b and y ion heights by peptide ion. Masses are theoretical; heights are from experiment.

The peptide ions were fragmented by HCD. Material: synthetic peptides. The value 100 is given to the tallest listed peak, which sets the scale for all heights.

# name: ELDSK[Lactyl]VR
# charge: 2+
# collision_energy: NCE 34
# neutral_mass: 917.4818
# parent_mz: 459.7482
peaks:
175.119, 33 y1; 243.134, 3 b2
274.187, 39 y2; 281.171, 3 y4++
338.685, 1 y5++; 358.161, 1 b3
474.303, 27 y3; 561.336, 61 y4
676.362, 100 y5; 789.446, 5 y6
END

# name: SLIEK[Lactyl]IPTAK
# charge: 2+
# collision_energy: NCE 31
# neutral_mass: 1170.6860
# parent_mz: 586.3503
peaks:
147.113, 46 y1; 201.123, 92 b2
218.150, 8 y2; 314.207, 21 b3
319.198, 5 y3; 322.187, 5 b5++
365.229, 3 y6++; 416.250, 100 y4
443.250, 37 b4; 477.779, 5 b8++
486.292, 23 y8++; 529.334, 23 y5
643.366, 4 b5; 729.451, 44 y6
756.450, 1 b6; 858.493, 82 y7
971.577, 52 y8
END

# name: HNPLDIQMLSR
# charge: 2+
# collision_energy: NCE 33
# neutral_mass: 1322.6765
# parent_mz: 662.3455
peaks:
175.119, 38 y1; 252.109, 64 b2
634.334, 14 y5; 747.418, 26 y6
862.445, 15 y7; 1072.582, 100 y9
1186.625, 17 y10
END

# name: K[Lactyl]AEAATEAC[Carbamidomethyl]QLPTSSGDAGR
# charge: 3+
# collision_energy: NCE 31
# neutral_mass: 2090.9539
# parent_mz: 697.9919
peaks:
175.119, 100 y1; 232.140, 1 y2
238.117, 5 y5++; 272.160, 15 b2
303.178, 23 y3; 325.149, 4 y7++
387.187, 33 b7++; 401.203, 6 b3
422.706, 11 b8++; 424.199, 27 y9++
475.226, 3 y5; 502.721, 7 b9++
562.258, 12 y6; 644.325, 12 b6
649.290, 17 y7; 750.338, 13 y8
773.368, 32 b7; 844.405, 8 b8
847.390, 93 y9; 960.474, 16 y10
1088.533, 4 y11
END

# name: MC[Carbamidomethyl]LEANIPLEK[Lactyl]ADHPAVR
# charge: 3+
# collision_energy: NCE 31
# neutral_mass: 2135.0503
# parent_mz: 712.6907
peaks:
175.119, 30 y1; 274.187, 4 y2
345.224, 2 y3; 347.685, 1 y6++
442.277, 39 y4; 483.262, 1 y8++
547.783, 14 y9++; 579.336, 43 y5
604.325, 10 y10++; 652.852, 100 y11++
694.363, 19 y6; 709.394, 20 y12++
765.400, 18 y7; 766.415, 16 y13++
801.934, 13 y14++; 832.369, 1 b7
866.455, 13 y15++; 922.997, 11 y16++
965.516, 12 y8; 1094.559, 11 y9
1207.643, 7 y10; 1304.696, 67 y11
1417.780, 3 y12; 1531.823, 1 y13
1602.860, 1 y14
END

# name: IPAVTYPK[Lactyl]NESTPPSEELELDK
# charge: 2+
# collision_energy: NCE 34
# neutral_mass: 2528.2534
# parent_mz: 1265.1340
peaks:
147.113, 9 y1; 211.144, 19 b2
262.140, 14 y2; 282.181, 38 b3
375.224, 18 y3; 381.250, 18 b4
482.297, 14 b5; 504.266, 24 y4
617.350, 21 y5; 645.361, 17 b6
746.393, 11 y6; 962.468, 9 y8
1059.520, 12 y9; 1156.573, 100 y10
1344.653, 11 y12; 1884.907, 17 y16
END

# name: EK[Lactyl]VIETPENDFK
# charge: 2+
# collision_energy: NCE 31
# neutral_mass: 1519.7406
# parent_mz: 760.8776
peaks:
147.113, 28 y1; 294.181, 16 y2
330.166, 100 b2; 375.177, 8 y6++
409.208, 4 y3; 429.234, 54 b3
435.234, 1 b7++; 523.251, 23 y4
542.318, 1 b4; 546.764, 2 y9++
652.294, 7 y5; 749.346, 78 y6
772.409, 1 b6; 850.394, 45 y7
979.437, 43 y8; 998.504, 3 b8
1092.521, 60 y9; 1191.589, 23 y10
END

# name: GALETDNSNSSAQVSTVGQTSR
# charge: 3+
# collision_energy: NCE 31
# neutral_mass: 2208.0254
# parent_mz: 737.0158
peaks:
129.066, 8 b2; 175.119, 18 y1
242.150, 23 b3; 262.151, 6 y2
324.177, 4 y6++; 363.199, 18 y3
371.193, 19 b4; 374.701, 1 y7++
418.217, 1 y8++; 472.240, 7 b5
491.257, 14 y4; 548.279, 80 y5
587.267, 4 b6; 647.347, 40 y6
701.310, 5 b7; 748.395, 42 y7
754.869, 2 y15++; 788.342, 5 b8
835.427, 100 y8; 934.495, 25 y9
989.417, 4 b10; 1062.554, 10 y10
1076.449, 4 b11; 1133.591, 2 y11
1147.486, 2 b12; 1220.623, 1 y12
1275.545, 7 b13; 1421.698, 1 y14
1508.730, 1 y15
END

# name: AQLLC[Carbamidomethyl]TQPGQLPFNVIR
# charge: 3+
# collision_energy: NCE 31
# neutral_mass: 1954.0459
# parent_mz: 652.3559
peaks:
175.119, 49 y1; 200.103, 82 b2
288.203, 9 y2; 313.187, 33 b3
373.221, 45 y6++; 387.271, 2 y3
426.271, 23 b4; 429.763, 8 y7++
501.314, 14 y4; 522.303, 8 y9++
570.830, 11 y10++; 586.302, 20 b5
648.383, 18 y5; 687.349, 24 b6
745.436, 100 y6; 815.408, 4 b7
858.520, 10 y7; 986.578, 20 y8
1043.600, 7 y9; 1140.652, 23 y10
1268.711, 3 y11; 1369.759, 6 y12
END

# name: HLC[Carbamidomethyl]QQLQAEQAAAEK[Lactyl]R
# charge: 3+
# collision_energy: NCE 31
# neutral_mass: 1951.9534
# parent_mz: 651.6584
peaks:
175.119, 44 y1; 251.150, 21 b2
288.161, 10 y4++; 323.680, 2 y5++
375.235, 29 y2; 390.695, 3 b6++
411.181, 30 b3; 423.227, 2 y7++
487.749, 2 y8++; 504.278, 28 y3
575.315, 62 y4; 587.297, 10 y10++
618.793, 4 b10++; 643.839, 14 y11++
646.352, 100 y5; 717.389, 70 y6
780.382, 1 b6; 845.448, 48 y7
851.912, 1 y14++; 889.928, 2 b15++
974.490, 23 y8; 979.478, 1 b8
1045.527, 24 y9; 1173.586, 14 y10
END

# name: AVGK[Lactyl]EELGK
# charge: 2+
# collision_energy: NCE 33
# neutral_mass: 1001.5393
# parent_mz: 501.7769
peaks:
147.113, 7 y1; 171.113, 36 b2
204.134, 13 y2; 228.134, 4 b3
288.155, 1 y5++; 317.218, 13 y3
388.213, 3 y6++; 400.213, 1 b7++
416.724, 4 y7++; 428.250, 5 b4
446.261, 9 y4; 466.258, 6 y8++
557.293, 5 b5; 575.304, 20 y5
686.336, 2 b6; 775.420, 7 y6
832.441, 100 y7; 931.509, 3 y8
END

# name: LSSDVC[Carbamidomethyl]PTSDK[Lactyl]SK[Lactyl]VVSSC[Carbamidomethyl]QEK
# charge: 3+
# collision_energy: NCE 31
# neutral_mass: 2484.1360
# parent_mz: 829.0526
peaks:
147.113, 50 y1; 201.123, 68 b2
288.155, 37 b3; 369.658, 51 y6++
403.182, 40 b4; 502.251, 100 b5
568.784, 35 y9++; 675.298, 22 b12++
860.382, 5 b8; 917.941, 5 b16++
947.414, 6 b9; 992.454, 37 y16++
1041.472, 7 b18++
END

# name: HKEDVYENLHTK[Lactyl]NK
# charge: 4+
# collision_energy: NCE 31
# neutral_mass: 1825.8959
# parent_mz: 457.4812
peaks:
147.113, 66 y1; 198.106, 7 b3++
255.619, 100 b4++; 261.156, 31 y2
266.161, 16 b2; 281.663, 3 y4++
305.153, 31 b5++; 350.193, 25 y5++
386.685, 3 b6++; 395.204, 13 b3
406.735, 7 y6++; 406.875, 20 y9+++
422.535, 9 b10+++; 439.898, 2 y10+++
451.206, 3 b7++; 461.272, 13 y3
463.756, 47 y7++; 508.228, 20 b8++
510.231, 84 b4; 528.278, 63 y8++
562.320, 63 y4; 564.770, 5 b9++
609.299, 29 b5; 609.809, 98 y9++
633.299, 2 b10++; 659.344, 6 y10++
683.823, 3 b11++; 699.378, 49 y5
772.362, 4 b6; 783.881, 2 b12++
812.462, 8 y6; 840.902, 1 b13++
901.405, 3 b7; 926.505, 13 y7
1015.448, 4 b8; 1055.548, 4 y8
1128.532, 1 b9; 1218.611, 1 y9
1265.591, 1 b10
END

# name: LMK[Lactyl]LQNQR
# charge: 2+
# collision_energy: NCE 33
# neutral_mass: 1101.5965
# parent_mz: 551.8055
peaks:
175.119, 10 y1; 245.132, 4 b2
303.178, 5 y2; 417.220, 25 y3
429.743, 11 y6++; 445.248, 28 b3
495.263, 9 y7++; 545.279, 52 y4
658.363, 98 y5; 858.479, 100 y6
989.520, 28 y7
END